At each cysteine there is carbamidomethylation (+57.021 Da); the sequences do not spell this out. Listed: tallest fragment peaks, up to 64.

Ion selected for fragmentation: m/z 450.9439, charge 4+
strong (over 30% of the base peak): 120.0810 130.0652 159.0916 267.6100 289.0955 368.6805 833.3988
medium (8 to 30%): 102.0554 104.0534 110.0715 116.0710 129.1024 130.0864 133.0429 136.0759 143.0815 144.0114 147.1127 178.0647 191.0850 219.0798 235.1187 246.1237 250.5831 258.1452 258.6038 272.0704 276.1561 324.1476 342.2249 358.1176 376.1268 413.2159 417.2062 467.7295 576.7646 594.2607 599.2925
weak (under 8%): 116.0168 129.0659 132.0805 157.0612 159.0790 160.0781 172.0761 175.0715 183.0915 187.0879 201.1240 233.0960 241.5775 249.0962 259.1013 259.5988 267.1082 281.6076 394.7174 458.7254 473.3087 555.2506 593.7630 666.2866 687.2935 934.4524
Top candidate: CQSWSSMTPHWHEK (99%)
Modifications: only the fixed ones
Mass error: -2.4 ppm
Bond coverage: 10 of 13
Protein: Plasminogen (PLG, P12545)
Protein positions: 398-411
Measured neutral mass: 1799.746 Da
Peak identities: y1 +K = 147.11, y2 +E = 276.16, y3 +H = 413.22, y4 +W = 599.29, y5 2+ +H = 368.68, y5 3+ = 246.12, y6 +P = 833.40, y6 2+ = 417.21, y7 +T = 934.45, y7 2+ = 467.73, y9 2+ +SM = 576.76, b2 +CQ = 289.10, b3 +S = 376.13, y1-H2O = 129.10, y1-NH3 = 130.09, y2-H2O = 258.15, y7-H2O 2+ = 458.73, b2-NH3 = 272.07, b3-H2O = 358.12, a1 = 133.04, internal-SS-H2O = 157.06, internal-SS = 175.07, internal-SM-CO = 191.09, internal-SM = 219.08, internal-MT = 233.10, internal-PH = 235.12, internal-HE-H2O = 249.10, internal-HE = 267.11, internal-HW = 324.15, immonium E = 102.06, immonium M = 104.05, immonium H = 110.07, immonium W = 159.09

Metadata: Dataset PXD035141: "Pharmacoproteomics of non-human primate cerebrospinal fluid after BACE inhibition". The sample material stems from Macaca mulatta. The sample: material: cerebrospinal fluid. Cleaved with trypsin. Instrument: Q Exactive, HCD.